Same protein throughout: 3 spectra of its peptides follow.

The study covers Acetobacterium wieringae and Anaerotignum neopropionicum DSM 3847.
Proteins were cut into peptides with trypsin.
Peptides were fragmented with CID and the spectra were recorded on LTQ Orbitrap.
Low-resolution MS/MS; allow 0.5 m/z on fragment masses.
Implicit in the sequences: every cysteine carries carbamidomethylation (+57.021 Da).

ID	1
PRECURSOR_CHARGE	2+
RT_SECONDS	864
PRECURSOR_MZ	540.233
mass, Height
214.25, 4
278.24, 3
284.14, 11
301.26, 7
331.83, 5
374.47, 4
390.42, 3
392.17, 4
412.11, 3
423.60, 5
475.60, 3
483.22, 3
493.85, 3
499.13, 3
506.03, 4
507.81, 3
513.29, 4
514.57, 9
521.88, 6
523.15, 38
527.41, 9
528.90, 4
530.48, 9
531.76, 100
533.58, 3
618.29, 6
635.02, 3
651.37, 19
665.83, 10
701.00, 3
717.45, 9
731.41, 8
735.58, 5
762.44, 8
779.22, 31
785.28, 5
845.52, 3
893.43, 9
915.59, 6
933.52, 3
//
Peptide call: WNQDGSNMK
Confidence in the match: 99%
Could also be: none
Identified fragments: 278.24 y2+ | 392.17 y3+ | 651.37 y6+ | 779.22 y7+ | 390.42 y7++ | 893.43 y8+ | 301.26 b2+ | 933.52 b8+ | 762.44 y7-NH3+ | 284.14 b2-NH3+ | 412.11 b3-NH3+ | 527.41 b4-NH3+ | 785.28 b7-NH3+

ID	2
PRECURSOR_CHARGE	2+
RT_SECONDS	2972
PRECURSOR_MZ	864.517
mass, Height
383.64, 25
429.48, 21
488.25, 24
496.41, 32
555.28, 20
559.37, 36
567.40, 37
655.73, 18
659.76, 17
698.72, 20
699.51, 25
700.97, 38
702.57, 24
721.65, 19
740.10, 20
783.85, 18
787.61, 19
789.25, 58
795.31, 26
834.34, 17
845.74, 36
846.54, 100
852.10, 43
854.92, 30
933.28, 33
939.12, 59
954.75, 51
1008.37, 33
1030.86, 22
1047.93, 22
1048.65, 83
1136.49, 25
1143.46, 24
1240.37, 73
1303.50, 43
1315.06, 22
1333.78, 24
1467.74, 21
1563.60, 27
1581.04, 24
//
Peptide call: VLVIAAIDGSSLTEVLK
Confidence in the match: 99%
Could also be: none
Identified fragments: 488.25 y4+ | 789.25 y7+ | 933.28 y9+ | 1048.65 y10+ | 1303.50 y13+ | 496.41 b5+ | 567.40 b6+ | 795.31 b8+ | 852.10 b9+ | 939.12 b10+ | 1240.37 b13+ | 1143.46 y11-H2O+ | 834.34 b9-H2O+ | 1008.37 b11-H2O+ | 1563.60 b16-H2O+

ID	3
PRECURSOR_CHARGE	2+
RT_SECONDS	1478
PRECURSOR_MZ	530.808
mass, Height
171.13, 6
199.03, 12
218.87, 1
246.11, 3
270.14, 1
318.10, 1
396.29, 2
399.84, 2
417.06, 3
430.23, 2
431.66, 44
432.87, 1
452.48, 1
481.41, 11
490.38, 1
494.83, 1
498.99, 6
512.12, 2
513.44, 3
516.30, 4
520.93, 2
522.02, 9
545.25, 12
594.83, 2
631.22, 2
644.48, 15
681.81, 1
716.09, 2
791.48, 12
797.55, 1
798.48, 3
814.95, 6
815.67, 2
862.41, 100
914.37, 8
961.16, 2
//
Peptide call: VVAM[Oxidation]VDAIVK
Confidence in the match: 99%
Could also be: none
Identified fragments: 246.11 y2+ | 430.23 y4+ | 545.25 y5+ | 644.48 y6+ | 791.48 y7+ | 862.41 y8+ | 431.66 y8++ | 481.41 y9++ | 199.03 b2+ | 417.06 b4+ | 516.30 b5+ | 631.22 b6+ | 914.37 b9+ | 171.13 a2+ | 522.02 p-H2O++

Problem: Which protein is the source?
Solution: Multiple sugar-binding periplasmic receptor ChvE (chvE, A0A136WEP9, Anaerotignum neopropionicum).

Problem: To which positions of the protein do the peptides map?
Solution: WNQDGSNMK (54-62), VLVIAAIDGSSLTEVLK (99-115), VVAMVDAIVK (309-318).

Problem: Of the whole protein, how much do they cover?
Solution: Together they cover 36 out of 368 residues (10%).